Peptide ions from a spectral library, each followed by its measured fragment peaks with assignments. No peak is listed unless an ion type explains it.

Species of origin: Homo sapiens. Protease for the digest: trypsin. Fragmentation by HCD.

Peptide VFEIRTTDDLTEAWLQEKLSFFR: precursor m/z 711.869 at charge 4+
101.071 7 Imm-Q
102.056 12 Imm-E
120.081 100 Imm-F
159.092 51 Imm-W
175.119 14 y1
201.123 7 internal-LS
215.139 7 internal-LT
219.149 44 a2
231.098 9 internal-TE
242.150 6 internal-LQ
247.144 13 b2
302.134 6 internal-TEA
469.257 5 y3
518.781 5 y8-H2O²⁺
519.280 7 y8-NH3²⁺
556.288 19 y4
584.331 7 y9²⁺
669.371 19 y5
677.368 7 y10²⁺
702.341 8 b12-NH3²⁺
797.468 15 y6
926.510 21 y7
1037.548 6 y8-NH3
1054.570 26 y8
1077.523 18 b9
1167.652 15 y9
1353.729 5 y10
Chance of being right: 99%

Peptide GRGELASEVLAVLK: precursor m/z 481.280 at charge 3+
129.101 65 y1-H2O
130.085 30 y1-NH3
143.117 15 internal-AV-CO
147.112 51 y1
157.132 17 internal-LA-CO
171.112 13 internal-AV
185.127 30 internal-LA
185.163 88 internal-VL-CO
213.157 28 internal-VL
217.080 43 internal-SE
260.194 66 y2
284.195 62 internal-VLA
359.262 42 y3
391.691 18 b8-H2O²⁺
400.192 68 b4
430.297 73 y4
513.278 64 b5
543.383 100 y5
556.316 42 a6
584.310 86 b6
642.450 80 y6
653.328 43 b7-H2O
671.347 17 b7
782.375 35 b8-H2O
800.384 74 b8
Chance of being right: 99%